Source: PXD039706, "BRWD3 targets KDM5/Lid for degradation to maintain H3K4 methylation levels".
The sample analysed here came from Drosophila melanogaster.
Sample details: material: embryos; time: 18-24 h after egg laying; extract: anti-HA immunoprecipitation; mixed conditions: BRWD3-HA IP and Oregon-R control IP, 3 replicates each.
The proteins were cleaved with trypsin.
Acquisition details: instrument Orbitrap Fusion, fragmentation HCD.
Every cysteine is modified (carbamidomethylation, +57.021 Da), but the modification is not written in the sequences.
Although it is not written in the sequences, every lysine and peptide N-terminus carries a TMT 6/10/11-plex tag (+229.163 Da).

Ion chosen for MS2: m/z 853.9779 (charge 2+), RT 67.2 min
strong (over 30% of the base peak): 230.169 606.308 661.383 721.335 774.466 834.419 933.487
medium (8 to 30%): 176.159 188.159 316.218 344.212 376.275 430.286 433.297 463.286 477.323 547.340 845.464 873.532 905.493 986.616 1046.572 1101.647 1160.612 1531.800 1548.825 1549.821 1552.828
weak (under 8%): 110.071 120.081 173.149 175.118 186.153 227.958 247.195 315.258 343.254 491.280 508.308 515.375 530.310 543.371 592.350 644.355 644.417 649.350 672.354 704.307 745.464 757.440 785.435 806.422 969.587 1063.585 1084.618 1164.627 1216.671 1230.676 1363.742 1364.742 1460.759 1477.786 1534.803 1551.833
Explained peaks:
120.08: imm F
230.17: cleaved tag
316.22: a1
344.21: b1
376.28: y1
433.30: y2
463.29: a2
491.28: b2
530.31: y3-NH3
547.34: y3
606.31: b3
644.36: y4-NH3
661.38: y4
704.31: b4-NH3
721.34: b4
757.44: y5-NH3
774.47: y5
806.42: a5
834.42: b5
845.46: p-NH3^2
873.53: y6
905.49: a6
933.49: b6
969.59: y7-NH3
986.62: y7
1046.57: b7
1084.62: y8-NH3
1101.65: y8
1160.61: b8
1216.67: y9
1363.74: y10
1364.74: y10 isotope
Candidate: NFDDLVINNGK
Certainty: very high
Theoretical neutral mass: 1705.9405 Da | Precursor error: +0.4 ppm | Matched intensity: 77% | Cleavages seen: 10 of 10 | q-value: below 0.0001 | Precursor neutral mass: 1705.941 Da | Residues the ladder does not order: none